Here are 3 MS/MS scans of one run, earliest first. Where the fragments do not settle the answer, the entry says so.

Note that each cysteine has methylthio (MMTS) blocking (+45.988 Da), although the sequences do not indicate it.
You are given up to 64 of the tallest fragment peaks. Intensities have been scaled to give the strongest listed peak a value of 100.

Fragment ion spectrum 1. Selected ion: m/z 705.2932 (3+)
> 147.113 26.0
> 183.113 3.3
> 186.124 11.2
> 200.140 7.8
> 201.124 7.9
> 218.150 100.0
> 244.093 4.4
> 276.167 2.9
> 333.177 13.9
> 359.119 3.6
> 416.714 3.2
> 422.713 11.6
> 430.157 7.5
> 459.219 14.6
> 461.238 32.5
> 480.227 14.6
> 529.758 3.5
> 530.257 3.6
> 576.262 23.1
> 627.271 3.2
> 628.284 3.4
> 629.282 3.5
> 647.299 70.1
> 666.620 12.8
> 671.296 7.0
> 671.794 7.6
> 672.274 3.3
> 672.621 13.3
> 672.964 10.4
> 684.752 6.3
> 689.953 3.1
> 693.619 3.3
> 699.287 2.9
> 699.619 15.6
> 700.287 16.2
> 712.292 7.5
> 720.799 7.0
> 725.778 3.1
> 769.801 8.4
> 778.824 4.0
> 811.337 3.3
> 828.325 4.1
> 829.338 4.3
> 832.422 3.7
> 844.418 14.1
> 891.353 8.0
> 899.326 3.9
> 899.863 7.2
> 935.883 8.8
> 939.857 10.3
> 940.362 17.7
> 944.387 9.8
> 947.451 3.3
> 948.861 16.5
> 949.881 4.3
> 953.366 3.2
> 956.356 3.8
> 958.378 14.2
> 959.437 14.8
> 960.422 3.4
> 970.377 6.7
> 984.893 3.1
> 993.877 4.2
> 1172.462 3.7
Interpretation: KGTGDCSDEEVDGKADGADAK (0.99)
Annotated peaks: y(2) (218.150); y(7) (647.299); y(5) (461.238); y(1) (147.113); y(6) (576.262); b(19)-NH3 2+ (940.362); b(19) 2+ (948.861); precursor-NH3 3+ (699.619); b(5) (459.219); y(3) (333.177); b(2) (186.124); b(19)-H2O 2+ (939.857); b(15) 2+ (769.801); b(18) 2+ (891.353); y(2)-NH3 (201.124); y(2)-H2O (200.140); int(ADG) (244.093); y(16) 2+ (828.325); y(19)-NH3 2+ (956.356); y(9) (832.422); int(DGAD) (359.119); y(7)-H2O (629.282); y(10) (947.451); y(9) 2+ (416.714); b(14)-NH3 2+ (725.778); y(20)-NH3 2+ (984.893); precursor-H2O 3+ (699.287)

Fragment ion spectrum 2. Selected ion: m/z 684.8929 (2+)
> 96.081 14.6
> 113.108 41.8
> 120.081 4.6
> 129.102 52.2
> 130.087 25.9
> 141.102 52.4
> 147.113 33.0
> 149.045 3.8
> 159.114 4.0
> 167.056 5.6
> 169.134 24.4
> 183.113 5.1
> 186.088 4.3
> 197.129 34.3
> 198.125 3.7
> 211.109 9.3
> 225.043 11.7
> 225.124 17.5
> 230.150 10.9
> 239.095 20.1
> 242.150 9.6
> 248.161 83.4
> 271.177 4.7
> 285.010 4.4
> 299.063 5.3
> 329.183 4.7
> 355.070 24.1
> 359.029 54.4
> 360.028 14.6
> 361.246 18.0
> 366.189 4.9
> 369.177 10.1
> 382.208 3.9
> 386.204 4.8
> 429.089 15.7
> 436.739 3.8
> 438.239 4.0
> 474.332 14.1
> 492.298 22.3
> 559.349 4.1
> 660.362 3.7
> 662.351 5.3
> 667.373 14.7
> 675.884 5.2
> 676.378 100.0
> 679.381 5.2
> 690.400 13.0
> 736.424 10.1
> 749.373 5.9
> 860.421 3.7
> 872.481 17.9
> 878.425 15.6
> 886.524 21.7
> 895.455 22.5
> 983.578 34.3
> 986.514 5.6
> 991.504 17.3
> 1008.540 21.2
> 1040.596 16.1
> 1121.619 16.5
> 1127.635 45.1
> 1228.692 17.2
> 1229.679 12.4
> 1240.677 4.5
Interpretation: RKTM(ox)QPHLLTK (0.35)
Annotated peaks: precursor-NH3 2+ (676.378); y(2) (248.161); y(1)-H2O (129.102); y(1) (147.113); y(1)-NH3 (130.087); b(7) (895.455); b(8) (1008.540); y(3) (361.246); b(8)-NH3 (991.504); b(9) (1121.619); b(7)-NH3 (878.425); y(4) (474.332); y(2)-H2O (230.150); precursor-H2O 2+ (675.884)

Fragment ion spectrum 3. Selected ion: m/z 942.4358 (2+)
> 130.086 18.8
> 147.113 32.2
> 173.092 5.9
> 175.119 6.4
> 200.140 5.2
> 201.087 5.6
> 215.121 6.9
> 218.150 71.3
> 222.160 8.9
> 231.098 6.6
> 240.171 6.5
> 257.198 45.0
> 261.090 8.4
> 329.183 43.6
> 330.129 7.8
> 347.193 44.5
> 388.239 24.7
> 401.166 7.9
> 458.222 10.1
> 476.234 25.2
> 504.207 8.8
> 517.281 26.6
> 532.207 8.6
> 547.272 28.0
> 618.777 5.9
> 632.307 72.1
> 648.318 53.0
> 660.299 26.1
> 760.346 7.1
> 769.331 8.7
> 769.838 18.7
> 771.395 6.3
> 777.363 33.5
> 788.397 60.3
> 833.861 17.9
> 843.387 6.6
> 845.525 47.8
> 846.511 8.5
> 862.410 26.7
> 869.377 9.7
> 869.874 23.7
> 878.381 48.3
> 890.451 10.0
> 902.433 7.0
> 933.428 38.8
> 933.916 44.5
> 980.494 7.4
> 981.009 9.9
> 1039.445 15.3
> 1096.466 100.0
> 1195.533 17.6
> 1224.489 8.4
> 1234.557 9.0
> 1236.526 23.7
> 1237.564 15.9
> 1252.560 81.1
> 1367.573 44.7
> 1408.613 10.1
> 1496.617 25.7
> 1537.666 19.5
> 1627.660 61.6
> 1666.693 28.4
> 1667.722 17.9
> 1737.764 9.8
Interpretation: KKMEDGVGCLETAEEAK (0.99)
Annotated peaks: y(10) (1096.466); y(12) (1252.560); b(5) (632.307); y(2) (218.150); y(15) (1627.660); b(7) (788.397); y(6) (648.318); y(16) 2+ (878.381); b(2) (257.198); y(13) (1367.573); precursor-NH3 2+ (933.916); y(3) (347.193); y(3)-H2O (329.183); precursor-H2O 2+ (933.428); y(7) (777.363); y(1) (147.113); b(15) (1666.693); y(5) (547.272); b(4) (517.281); b(12)-H2O 2+ (660.299); y(14) (1496.617); y(4) (476.234); b(3) (388.239); b(11) (1236.526); y(16)-NH3 2+ (869.874); b(14) (1537.666); y(1)-NH3 (130.086); b(15) 2+ (833.861); y(11) (1195.533); y(9) (1039.445); y(4)-H2O (458.222); b(13) (1408.613); y(8) (890.451); b(16) (1737.764); b(16) 2+ (869.377); y(12)-H2O (1234.557); b(14) 2+ (769.331); int(ME) (261.090); int(EDGV) (401.166); int(AEE) (330.129); y(7)-NH3 (760.346); int(ET) (231.098); b(2)-NH3 (240.171); b(11) 2+ (618.777); int(TA) (173.092); int(AE) (201.087); y(2)-H2O (200.140)

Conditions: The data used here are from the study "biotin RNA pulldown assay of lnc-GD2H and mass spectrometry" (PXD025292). Species: Mus musculus. The sample: strain: C2C12; material: myoblast cell protein extract; treatment: biotinylated lnc-GD2H RNA pulldown; extract: streptavidin RNA pulldown, excised gel band. The proteins underwent trypsin digestion. The instrument in this experiment was Q Exactive.